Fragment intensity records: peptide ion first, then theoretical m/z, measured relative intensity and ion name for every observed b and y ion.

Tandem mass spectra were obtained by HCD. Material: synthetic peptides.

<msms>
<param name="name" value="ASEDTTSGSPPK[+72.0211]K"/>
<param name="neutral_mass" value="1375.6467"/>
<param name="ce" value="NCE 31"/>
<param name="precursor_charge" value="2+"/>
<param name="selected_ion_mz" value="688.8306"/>
<mzs>541.334 147.113 772.420 873.468 685.388 444.282 1089.542 159.076 347.229 343.198 403.146 628.366 609.796 504.194 974.515 1218.585 615.778 605.241</mzs>
<intensities>100.00 82.67 50.68 40.75 35.45 33.28 29.64 24.17 22.42 22.39 17.44 12.90 7.67 6.76 5.66 3.64 3.11 2.17</intensities>
<annotation>"y4" "y1" "y7" "y8" "y6" "y3" "y10" "b2" "y2" "y6++" "b4" "y5" "y11++" "b5" "y9" "y11" "b12++" "b6"</annotation>
</msms>

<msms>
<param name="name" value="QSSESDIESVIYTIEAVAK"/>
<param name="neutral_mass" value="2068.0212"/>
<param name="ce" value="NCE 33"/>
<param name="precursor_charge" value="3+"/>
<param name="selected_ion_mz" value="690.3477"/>
<mzs>894.493 731.430 1007.577 634.231 630.382 218.150 388.255 747.316 147.113 517.298 317.218 963.390 876.358 1062.459 1193.678 159.113 1106.646 432.173 216.098</mzs>
<intensities>100.00 50.44 45.19 38.35 26.37 21.23 18.82 17.07 16.80 16.25 12.71 11.56 9.64 8.07 7.72 6.68 5.38 4.47 4.46</intensities>
<annotation>"y8" "y7" "y9" "b6" "y6" "y2" "y4" "b7" "y1" "y5" "y3" "b9" "b8" "b10" "y11" "y3++" "y10" "b4" "b2"</annotation>
</msms>

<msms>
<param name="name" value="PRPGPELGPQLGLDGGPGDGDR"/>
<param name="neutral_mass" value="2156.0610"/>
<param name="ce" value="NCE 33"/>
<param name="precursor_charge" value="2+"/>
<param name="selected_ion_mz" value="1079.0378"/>
<mzs>730.311 347.167 1427.764 175.119 254.161 1810.908 634.331 1982.957 952.461 1903.914 1410.661 1523.745 804.436 747.415 1353.639 1541.807 1015.444 408.235 673.290</mzs>
<intensities>100.00 78.52 77.78 47.34 27.95 27.66 13.10 11.66 10.72 8.48 7.12 6.55 4.73 3.96 3.93 3.76 3.43 2.93 2.56</intensities>
<annotation>"y8" "y3" "b14" "y1" "b2" "b19" "b6" "b21" "y20++" "y20" "y15" "y16" "b8" "b7" "y14" "b16" "y11" "b4" "y7"</annotation>
</msms>

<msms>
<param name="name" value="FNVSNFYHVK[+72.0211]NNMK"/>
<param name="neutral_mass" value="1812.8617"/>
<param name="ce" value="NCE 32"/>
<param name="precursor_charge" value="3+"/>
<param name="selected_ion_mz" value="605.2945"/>
<mzs>262.119 727.348 147.113 942.483 706.355 805.424 776.882 1105.546 626.811 683.832 506.239 833.904 553.277 471.745 278.153 392.196 768.865 448.219 361.187 1252.614 1366.657 709.330 872.394 1453.689 654.822</mzs>
<intensities>100.00 45.87 32.74 22.46 21.02 20.81 16.77 15.65 15.38 13.38 11.08 9.83 9.00 7.80 7.44 6.59 3.45 3.45 3.09 2.34 1.97 1.95 1.69 1.61 1.23</intensities>
<annotation>"b2" "y11++" "y1" "y7" "y5" "y6" "y12++" "y8" "y9++" "y10++" "y4" "y13++" "y8++" "y7++" "y2" "y3" "b12++" "b4" "b3" "y9" "y10" "b6" "b7" "y11" "b10++"</annotation>
</msms>

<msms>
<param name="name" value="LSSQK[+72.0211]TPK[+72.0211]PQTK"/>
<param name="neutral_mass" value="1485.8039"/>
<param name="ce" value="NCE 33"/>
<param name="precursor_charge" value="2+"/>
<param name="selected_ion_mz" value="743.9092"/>
<mzs>473.272 770.441 871.488 1071.604 147.113 201.123 416.214 673.388 248.160 643.851 1286.695 616.330 385.724</mzs>
<intensities>100.00 70.95 40.99 17.55 16.11 10.97 9.14 8.57 8.56 4.17 3.63 3.18 2.64</intensities>
<annotation>"y4" "y6" "y7" "y8" "y1" "b2" "b4" "y5" "y2" "y10++" "y10" "b5" "y6++"</annotation>
</msms>

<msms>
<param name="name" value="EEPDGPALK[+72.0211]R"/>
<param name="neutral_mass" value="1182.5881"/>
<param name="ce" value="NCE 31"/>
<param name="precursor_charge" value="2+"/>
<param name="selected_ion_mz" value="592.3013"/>
<mzs>175.119 463.259 713.430 925.510 259.092 656.409 828.457 375.235 559.356 488.319 471.172 328.708 625.246 809.368 1054.553</mzs>
<intensities>100.00 73.93 45.83 26.27 22.08 19.01 14.83 13.02 11.64 5.70 4.84 4.17 1.56 1.12 0.53</intensities>
<annotation>"y1" "y8++" "y6" "y8" "b2" "y5" "y7" "y2" "y4" "y3" "b4" "y5++" "b6" "b8" "y9"</annotation>
</msms>

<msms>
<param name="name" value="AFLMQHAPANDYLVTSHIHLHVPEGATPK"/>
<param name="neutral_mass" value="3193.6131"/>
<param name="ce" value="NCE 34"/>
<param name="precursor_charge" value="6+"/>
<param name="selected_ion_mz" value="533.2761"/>
<mzs>699.367 219.113 244.166 812.434 350.187 574.981 598.779 541.958 612.676 332.197 147.113 761.910 798.436 399.721 1196.552 799.392 935.495 473.272 508.276 861.968 649.864 593.322 1185.637 602.314 345.213 484.245 524.793 416.250 718.394 728.355 967.482 400.200</mzs>
<intensities>100.00 46.61 38.35 30.22 29.81 29.22 29.22 24.35 17.19 15.83 15.41 14.79 13.94 13.46 12.68 12.61 11.65 11.44 9.31 8.48 7.93 7.53 7.30 6.49 6.10 5.65 4.95 4.66 4.56 4.53 3.97 3.61</intensities>
<annotation>"y7" "b2" "y2" "y15++" "y7++" "y16+++" "b11++" "y15+++" "y17+++" "b3" "y1" "y14++" "y8" "y8++" "b11" "b7" "y9" "y5" "y14+++" "y16++" "y12++" "y11++" "y11" "y6" "y3" "b9++" "y10++" "y4" "y13++" "b6" "b9" "b7++"</annotation>
</msms>

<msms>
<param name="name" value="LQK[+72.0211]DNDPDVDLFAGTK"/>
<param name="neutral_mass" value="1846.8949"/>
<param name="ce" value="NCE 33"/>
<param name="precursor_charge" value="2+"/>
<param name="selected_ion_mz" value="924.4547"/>
<mzs>1062.547 376.219 242.150 751.398 636.372 305.182 523.287 147.113 442.266 850.467 248.160 1406.643 1291.616 1606.760</mzs>
<intensities>100.00 51.76 51.56 41.09 34.45 34.11 33.15 28.49 27.56 21.96 16.88 10.60 9.79 9.79</intensities>
<annotation>"y10" "y4" "b2" "y7" "y6" "y3" "y5" "y1" "b3" "y8" "y2" "y13" "y12" "y14"</annotation>
</msms>

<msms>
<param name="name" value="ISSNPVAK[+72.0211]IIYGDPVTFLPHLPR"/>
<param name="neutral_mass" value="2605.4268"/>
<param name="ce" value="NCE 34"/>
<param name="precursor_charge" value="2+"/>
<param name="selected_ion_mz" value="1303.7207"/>
<mzs>1176.689 619.367 1511.801 1624.885 1348.737 1737.969 869.473 272.172 1626.874 669.357 402.198 1291.716 980.568 732.452 175.119 982.557 879.520 1938.085 499.251 201.123 598.320 522.315 1095.641</mzs>
<intensities>100.00 41.63 28.78 27.76 26.93 16.11 11.77 10.77 10.26 7.47 7.36 6.84 6.53 6.51 6.03 5.87 5.16 4.67 4.63 4.32 3.86 1.84 1.82</intensities>
<annotation>"y10" "y5" "y13" "y14" "y12" "y15" "b8" "y2" "b15" "b7" "b4" "y11" "y8" "y6" "y1" "b9" "y7" "y16" "b5" "b2" "b6" "y4" "b10"</annotation>
</msms>

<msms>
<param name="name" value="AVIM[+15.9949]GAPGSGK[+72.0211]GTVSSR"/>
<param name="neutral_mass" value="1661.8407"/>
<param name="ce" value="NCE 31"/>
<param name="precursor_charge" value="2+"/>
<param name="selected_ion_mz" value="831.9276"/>
<mzs>1104.564 1232.623 552.786 284.197 171.113 559.291 606.321 488.254 349.183 1175.601 431.232 863.458 1379.658 1007.512 175.119 448.251 432.233 262.151 950.490 690.333 588.304 549.299 806.437 746.875 616.815 1492.742 1215.604 857.419 713.365 504.259 656.344 1057.535 608.306 475.749 529.271 1114.556 1314.672</mzs>
<intensities>100.00 23.23 17.41 12.42 10.42 8.44 6.87 6.80 6.52 6.13 5.39 5.38 5.06 4.06 3.59 3.30 3.28 3.16 2.17 1.68 1.62 1.36 1.16 1.09 0.86 0.57 0.52 0.44 0.37 0.36 0.31 0.23 0.21 0.17 0.16 0.12 0.06</intensities>
<annotation>"y11" "y13" "y11++" "b3" "b2" "b6" "y6" "b5" "y3" "y12" "b4" "y8" "y14" "y10" "y1" "y4" "y8++" "y2" "y9" "y14++" "y12++" "y5" "y7" "y15++" "y13++" "y15" "b13" "b10" "b8" "y10++" "b7" "b11" "b13++" "y9++" "b11++" "b12" "b14"</annotation>
</msms>

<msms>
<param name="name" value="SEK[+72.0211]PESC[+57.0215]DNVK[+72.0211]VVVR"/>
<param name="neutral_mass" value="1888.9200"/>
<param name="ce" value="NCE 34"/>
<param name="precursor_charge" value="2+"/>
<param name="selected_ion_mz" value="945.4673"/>
<mzs>417.198 175.119 885.552 672.440 373.256 1000.579 472.324 274.187 217.082 771.509</mzs>
<intensities>100.00 79.00 52.54 49.41 47.80 28.20 27.37 20.81 19.69 12.78</intensities>
<annotation>"b3" "y1" "y7" "y5" "y3" "y8" "y4" "y2" "b2" "y6"</annotation>
</msms>